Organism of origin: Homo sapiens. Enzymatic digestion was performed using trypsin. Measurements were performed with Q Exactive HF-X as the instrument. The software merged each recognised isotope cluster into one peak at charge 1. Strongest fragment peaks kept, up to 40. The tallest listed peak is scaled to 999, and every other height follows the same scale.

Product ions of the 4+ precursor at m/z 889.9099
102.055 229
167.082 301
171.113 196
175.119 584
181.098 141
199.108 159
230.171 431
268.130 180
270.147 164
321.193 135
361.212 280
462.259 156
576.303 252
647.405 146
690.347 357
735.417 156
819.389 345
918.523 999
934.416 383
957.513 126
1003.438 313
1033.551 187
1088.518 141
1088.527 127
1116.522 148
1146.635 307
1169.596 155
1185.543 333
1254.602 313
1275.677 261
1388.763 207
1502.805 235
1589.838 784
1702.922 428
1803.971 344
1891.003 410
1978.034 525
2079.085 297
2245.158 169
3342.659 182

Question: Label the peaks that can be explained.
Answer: y1 175.12, y3 647.41, y6 918.52, y7 1033.55, y8 1146.64, y9 1275.68, y10 1388.76, y11 1502.81, y12 1589.84, y13 1702.92, y14 1803.97, y15 1891.00, y16 1978.03, y17 2079.09, b1 361.21, b2 462.26, b3 576.30, b4 690.35, b5 819.39, b6 934.42, y19-H3PO4 2245.16, b7-H3PO4 1003.44, b8-H3PO4 1116.52, internal PT-CO 171.11, internal PT-H2O 181.10, internal PT 199.11, imm(E) 102.06, whole tag 230.17

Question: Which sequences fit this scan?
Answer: (tmt)-MTNNEDS(ph)LS(ph)PTSSTLSNLELDAAEK(tmt)DR
Confidence: 0.85
Alternatives: (tmt)-MTNNEDS(ph)LSPT(ph)SSTLSNLELDAAEK(tmt)DR 0.05

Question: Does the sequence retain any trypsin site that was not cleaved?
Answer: Missed cleavages: 1; C-terminal to K25.

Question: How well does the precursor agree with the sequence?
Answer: Expected m/z 889.9096; deviation +0.3 ppm.